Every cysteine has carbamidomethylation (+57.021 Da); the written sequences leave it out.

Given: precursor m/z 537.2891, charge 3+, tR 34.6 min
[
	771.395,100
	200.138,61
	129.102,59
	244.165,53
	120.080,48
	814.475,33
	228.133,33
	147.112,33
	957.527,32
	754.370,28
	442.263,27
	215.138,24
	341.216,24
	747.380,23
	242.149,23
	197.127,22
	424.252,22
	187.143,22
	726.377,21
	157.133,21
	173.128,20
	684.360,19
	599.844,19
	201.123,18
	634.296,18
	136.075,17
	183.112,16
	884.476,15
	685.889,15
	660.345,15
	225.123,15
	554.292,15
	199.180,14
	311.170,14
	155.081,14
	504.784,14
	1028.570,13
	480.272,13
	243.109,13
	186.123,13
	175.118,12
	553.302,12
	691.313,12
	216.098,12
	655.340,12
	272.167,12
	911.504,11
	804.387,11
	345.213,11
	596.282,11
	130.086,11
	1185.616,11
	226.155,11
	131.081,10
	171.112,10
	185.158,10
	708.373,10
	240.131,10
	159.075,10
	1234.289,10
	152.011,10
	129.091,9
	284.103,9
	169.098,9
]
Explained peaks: 147.11 y1 +K, 244.17 y2 +P, 345.21 y3 +T, 442.26 y4 +P, 684.36 y6 +NQ, 771.40 y7 +S, 884.48 y8 +I, 228.13 b2 +NL, 341.22 b3 +L, 655.34 b6 +QAD, 726.38 b7 +A, 129.10 y1-H2O, 130.09 y1-NH3, 226.16 y2-H2O, 424.25 y4-H2O, 553.30 y5-NH3, 754.37 y7-NH3, 708.37 b7-H2O, 200.14 a2
Leading candidate: NLLQADAISNQPTPK
Match confidence: 99%
Calculated mass: 1608.8471 Da
Precursor error: -1.0 ppm
Explained intensity: 44%
Cleavages seen: 10 of 14
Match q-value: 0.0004
Protein match: A-to-I RNA editing regulator adr-1 (adr-1, Q9U3D6)
Taxon: Caenorhabditis elegans
Precursor neutral mass: 1608.845 Da
Order not shown by the fragments: N1-L2, Q4-D6, N10-Q11

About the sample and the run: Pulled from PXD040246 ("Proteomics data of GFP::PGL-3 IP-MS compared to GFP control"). Taxonomy: Caenorhabditis elegans. Experimental condition: material: embryos; treatment: heat stress (26 °C); extract: GFP-Trap immunoprecipitation. The proteins were cleaved with trypsin. Recorded with HCD fragmentation (instrument: Orbitrap Exploris 480).